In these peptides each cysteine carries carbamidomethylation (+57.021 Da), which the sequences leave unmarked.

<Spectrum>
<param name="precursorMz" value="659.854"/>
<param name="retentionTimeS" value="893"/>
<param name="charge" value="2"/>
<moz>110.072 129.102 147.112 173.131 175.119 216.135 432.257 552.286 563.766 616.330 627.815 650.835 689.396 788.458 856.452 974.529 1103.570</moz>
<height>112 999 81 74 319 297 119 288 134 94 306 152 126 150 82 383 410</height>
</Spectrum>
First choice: SKEGEVKEAVSR, almost certain, 99%
Theoretical neutral mass: 1317.6888 Da
Matched intensity: 53%
Bonds covered: 7 of 11
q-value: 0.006
Protein: Tumor susceptibility gene 101 protein (DPMN_044581, A0A9D4HWL2)
Position in protein: 335-346
Measured neutral mass: 1317.693 Da
Annotated peaks: [(175.119, "y1"), (432.257, "y4"), (689.396, "y6"), (788.458, "y7"), (974.529, "y9"), (1103.570, "y10"), (552.286, "y10^2"), (616.330, "y11^2"), (216.135, "b2")]

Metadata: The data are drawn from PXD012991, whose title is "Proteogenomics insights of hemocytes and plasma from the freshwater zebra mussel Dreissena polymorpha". Origin (species): Dreissena polymorpha. Digestion of the proteins employed trypsin. Mass spectrometer used: Q Exactive.